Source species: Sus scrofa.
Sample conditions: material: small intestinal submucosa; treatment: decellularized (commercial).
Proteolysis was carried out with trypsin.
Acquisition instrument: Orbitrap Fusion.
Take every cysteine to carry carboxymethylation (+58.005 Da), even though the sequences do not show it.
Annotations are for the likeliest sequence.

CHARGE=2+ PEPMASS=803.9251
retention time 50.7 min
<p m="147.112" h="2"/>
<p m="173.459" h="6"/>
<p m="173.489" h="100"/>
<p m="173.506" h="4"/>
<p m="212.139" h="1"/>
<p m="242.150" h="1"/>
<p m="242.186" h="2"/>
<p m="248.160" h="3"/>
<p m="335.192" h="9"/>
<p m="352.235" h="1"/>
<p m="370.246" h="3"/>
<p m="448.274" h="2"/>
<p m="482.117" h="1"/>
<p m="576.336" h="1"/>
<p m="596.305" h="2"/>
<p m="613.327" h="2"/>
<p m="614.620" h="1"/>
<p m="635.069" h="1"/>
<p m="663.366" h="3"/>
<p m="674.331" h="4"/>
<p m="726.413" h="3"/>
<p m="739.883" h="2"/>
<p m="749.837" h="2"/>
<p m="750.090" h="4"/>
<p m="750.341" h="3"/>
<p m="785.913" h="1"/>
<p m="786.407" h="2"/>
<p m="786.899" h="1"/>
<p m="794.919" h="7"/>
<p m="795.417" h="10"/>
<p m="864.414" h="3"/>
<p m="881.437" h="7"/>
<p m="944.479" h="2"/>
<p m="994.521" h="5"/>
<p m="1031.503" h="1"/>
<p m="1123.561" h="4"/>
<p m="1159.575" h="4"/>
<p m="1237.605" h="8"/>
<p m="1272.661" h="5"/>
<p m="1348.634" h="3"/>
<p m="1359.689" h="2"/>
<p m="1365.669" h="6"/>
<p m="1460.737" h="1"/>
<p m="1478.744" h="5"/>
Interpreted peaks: y1 at 147.112, y2 at 248.160, y3 at 335.192, y4 at 448.274, y5 at 576.336, y6 at 663.366, y7 at 881.437, y8 at 994.521, y9 at 1123.561, y10 at 1237.605, y11 at 1365.669, y12 at 1478.744, y12^2 at 739.883, b2 at 242.186, b3 at 370.246, b5 at 613.327, b6 at 726.413, b7 at 944.479, b9 at 1159.575, b10 at 1272.661, b11 at 1359.689, b12 at 1460.737, y7-NH3 at 864.414, y11-NH3 at 1348.634, y11-H2O^2 at 674.331, b3-H2O at 352.235, b5-NH3 at 596.305, precursor-H2O^2 at 794.919, precursor-NH3^2 at 795.417, internal-LQ at 242.150
Candidates:
- KLQNEIW[+31.9898]SQISTK | very likely
Elemental formula: C70H115N19O24
Monoisotopic mass: 1605.8362 Da
Error: -0.4 ppm
Intensity explained: 47%
Backbone bonds with an ion: 12 of 12
Measured neutral mass: 1605.836 Da
Order not shown by the fragments: none